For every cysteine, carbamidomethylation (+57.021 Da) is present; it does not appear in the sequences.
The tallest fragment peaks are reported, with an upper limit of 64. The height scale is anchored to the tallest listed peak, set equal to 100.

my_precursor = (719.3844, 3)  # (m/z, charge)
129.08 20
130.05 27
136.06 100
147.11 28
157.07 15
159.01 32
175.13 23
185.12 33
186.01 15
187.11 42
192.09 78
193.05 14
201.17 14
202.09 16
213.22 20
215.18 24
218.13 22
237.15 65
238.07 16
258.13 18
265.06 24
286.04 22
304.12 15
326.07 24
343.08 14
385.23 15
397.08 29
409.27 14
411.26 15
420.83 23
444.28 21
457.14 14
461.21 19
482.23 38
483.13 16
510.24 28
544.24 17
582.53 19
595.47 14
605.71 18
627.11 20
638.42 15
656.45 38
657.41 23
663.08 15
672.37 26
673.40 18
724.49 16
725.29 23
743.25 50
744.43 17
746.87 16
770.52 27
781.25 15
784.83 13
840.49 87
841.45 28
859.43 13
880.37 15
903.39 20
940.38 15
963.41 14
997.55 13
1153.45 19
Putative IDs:
  YTGITHPGLFGTAPSPDLLAK: 0.99
Modified residues: none | Chemical formula: C100H154N24O29 | Calculated monoisotopic mass: 2155.1314 Da | Share of listed intensity explained: 40% | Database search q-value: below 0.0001 | Taxon: Mycolicibacterium smegmatis | Neutral mass: 2155.131 Da | Stretches of unproven order: Y1-T2, G3-P7, G8-F10, G11-A13, P16-D17
Labelled peaks: 147.11 (y1), 218.13 (y2), 444.28 (y4), 656.45 (y6), 743.25 (y7), 840.49 (y8), 420.83 (y8 2+), 265.06 (b2), 770.52 (b7), 544.24 (b10 2+), 129.08 (y1-H2O), 130.05 (y1-NH3), 638.42 (y6-H2O), 304.12 (b3-H2O), 237.15 (a2), 136.06 (imm. Y), 744.43 (y7 13C), 841.45 (y8 13C)

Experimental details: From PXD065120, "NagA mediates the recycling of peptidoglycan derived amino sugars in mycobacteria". Sample source (organism): Mycolicibacterium smegmatis. Sample details: material: whole cells; medium: Middlebrook 7H9; time: mid-exponential phase (OD600 0.8); genotype: nagA deletion mutant. The proteins were cleaved with trypsin. Tandem mass spectra were obtained on Orbitrap Fusion. Fragment masses are of low resolution, good to about 0.5 m/z.